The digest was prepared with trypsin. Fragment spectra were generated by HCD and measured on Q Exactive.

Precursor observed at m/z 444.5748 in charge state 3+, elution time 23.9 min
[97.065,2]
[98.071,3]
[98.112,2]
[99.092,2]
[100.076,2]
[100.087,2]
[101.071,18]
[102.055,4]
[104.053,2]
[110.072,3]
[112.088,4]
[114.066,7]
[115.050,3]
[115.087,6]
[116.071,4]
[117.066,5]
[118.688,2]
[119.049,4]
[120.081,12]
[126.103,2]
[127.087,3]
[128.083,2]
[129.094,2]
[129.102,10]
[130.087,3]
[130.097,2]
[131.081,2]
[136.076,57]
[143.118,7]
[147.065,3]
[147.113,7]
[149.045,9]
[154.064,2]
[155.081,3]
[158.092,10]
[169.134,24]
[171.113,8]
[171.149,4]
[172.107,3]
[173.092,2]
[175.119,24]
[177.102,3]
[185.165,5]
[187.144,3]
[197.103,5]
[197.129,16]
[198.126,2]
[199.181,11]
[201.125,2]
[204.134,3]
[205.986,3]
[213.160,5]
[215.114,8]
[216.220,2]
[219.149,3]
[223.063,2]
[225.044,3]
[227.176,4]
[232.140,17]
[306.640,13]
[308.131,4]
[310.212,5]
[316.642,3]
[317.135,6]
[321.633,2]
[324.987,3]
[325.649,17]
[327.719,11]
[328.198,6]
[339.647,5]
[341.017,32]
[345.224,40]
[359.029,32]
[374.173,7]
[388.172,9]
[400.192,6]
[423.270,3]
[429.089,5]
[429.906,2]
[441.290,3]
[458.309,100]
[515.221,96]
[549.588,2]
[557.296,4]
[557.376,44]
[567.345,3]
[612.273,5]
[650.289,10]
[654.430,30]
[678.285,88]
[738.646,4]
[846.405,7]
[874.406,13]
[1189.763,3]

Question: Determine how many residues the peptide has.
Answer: It contains 12 residues.

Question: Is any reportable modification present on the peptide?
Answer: The answer is no.

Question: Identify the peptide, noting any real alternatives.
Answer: GRGEDYPVIIGR, very strong

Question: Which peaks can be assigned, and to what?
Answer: {"imm E": 102.055, "imm R-NH3": 112.088, "imm Y": 136.076, "internal IG-CO": 143.118, "y1-NH3": 158.092, "internal PV-CO": 169.134, "internal IG": 171.113, "y1": 175.119, "internal VI-CO": 185.165, "b2-NH3": 197.103, "internal PV": 197.129, "internal II-CO": 199.181, "internal VI": 213.160, "y2-NH3": 215.114, "internal II": 227.176, "y2": 232.140, "internal PVI": 310.212, "y6^2": 327.719, "y3-NH3": 328.198, "b6^2": 339.647, "y3": 345.224, "b7^2": 388.172, "b4": 400.192, "y4": 458.309, "b5": 515.221, "y5": 557.376, "a6": 650.289, "y6": 654.430, "b6": 678.285, "a8": 846.405, "b8": 874.406}

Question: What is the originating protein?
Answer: HPt domain-containing protein (ANACAC_00846, B0MBB9, Anaerostipes caccae), residues 9 to 20.

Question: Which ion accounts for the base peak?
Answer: The ion y4 gives the peak at m/z 458.309; it corresponds to the last 4 residues (IIGR), charge 1+.

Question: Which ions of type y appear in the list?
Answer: y1, y2, y3, y4, y5 and y6.